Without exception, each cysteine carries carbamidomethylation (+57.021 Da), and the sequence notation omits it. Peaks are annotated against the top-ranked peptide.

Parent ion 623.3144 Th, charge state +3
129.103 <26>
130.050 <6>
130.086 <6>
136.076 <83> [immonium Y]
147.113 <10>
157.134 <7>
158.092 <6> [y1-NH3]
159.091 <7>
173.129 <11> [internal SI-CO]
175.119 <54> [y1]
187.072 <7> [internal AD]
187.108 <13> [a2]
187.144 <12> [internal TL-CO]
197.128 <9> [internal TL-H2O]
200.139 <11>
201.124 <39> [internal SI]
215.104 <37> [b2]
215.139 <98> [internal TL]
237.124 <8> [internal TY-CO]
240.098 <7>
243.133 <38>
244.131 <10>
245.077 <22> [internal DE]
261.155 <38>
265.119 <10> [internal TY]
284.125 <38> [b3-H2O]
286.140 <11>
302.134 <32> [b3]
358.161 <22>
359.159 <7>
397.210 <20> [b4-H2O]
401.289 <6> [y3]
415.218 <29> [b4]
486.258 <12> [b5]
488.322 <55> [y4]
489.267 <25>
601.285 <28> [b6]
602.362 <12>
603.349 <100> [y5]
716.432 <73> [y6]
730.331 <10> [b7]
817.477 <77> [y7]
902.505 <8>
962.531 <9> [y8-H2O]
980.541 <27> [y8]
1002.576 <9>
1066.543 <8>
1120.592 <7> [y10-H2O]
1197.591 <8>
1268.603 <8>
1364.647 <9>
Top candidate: [+26.0157]-TSSIADEGTYTLDSILR 0.85; anything else 0.15
Theoretical neutral mass: 1866.9211 Da; Precursor error: +0.2 ppm; Matched intensity: 76%; Cleavages seen: 13 of 16; From protein: Unconventional myosin-Va (Myo5a, Q99104); Taxon: Mus musculus; Observed mass: 1866.921 Da

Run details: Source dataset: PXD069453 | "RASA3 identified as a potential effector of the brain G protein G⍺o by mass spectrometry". Origin (species): Mus musculus. Whole brain lysate pretreated with GDP or GTPγS; anti-Gαo or control IgG crosslinked-bead IP; short SDS-PAGE gel plug, in-gel trypsin digestion; nanoACQUITY UPLC C18, Q Exactive Plus DDA HCD. Sample details: material: whole brain lysate immunoprecipitate; treatment: anti-Gαo IP, GTPγS; dose: 100 µM nucleotide; extract: gel plug in-gel tryptic digest. Digestion protease: trypsin. The mass spectrometer was Q Exactive Plus.